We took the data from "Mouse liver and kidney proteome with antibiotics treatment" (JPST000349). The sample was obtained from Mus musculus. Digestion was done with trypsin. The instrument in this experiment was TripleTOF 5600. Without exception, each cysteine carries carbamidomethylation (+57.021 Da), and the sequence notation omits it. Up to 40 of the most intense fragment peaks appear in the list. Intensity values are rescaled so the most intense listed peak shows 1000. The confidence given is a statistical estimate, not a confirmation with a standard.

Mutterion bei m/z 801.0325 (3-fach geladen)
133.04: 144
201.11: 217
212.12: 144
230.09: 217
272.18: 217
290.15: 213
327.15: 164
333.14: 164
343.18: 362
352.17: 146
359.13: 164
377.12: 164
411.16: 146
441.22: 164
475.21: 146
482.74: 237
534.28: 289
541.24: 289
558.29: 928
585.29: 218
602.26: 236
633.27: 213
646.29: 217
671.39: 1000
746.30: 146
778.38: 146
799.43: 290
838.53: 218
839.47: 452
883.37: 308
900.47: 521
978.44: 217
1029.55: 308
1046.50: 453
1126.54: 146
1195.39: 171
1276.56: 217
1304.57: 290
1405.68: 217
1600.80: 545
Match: GTNCVTSYLTDCETQLSQAPR
Confidence: good, 90%
Modifications: only the fixed ones; Calculated mass: 2400.0686 Da; Error: +3.0 ppm; Explained intensity: 36%; Bonds covered: 8 of 20; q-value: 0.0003; Organism: Mus musculus; Observed mass: 2400.076 Da; Order taken from the database: G1-T6, S7-Y8, L9-T10, D11-C12, E13-T14, S17-A19, P20-R21
Fragment assignments:
272.18 y2+
377.12 TDC internal
558.29 y5+
633.27 b6+
671.39 y6+
799.43 y7+
883.37 b8+
978.44 b9-H2O+
1029.55 y9+
1304.57 y11+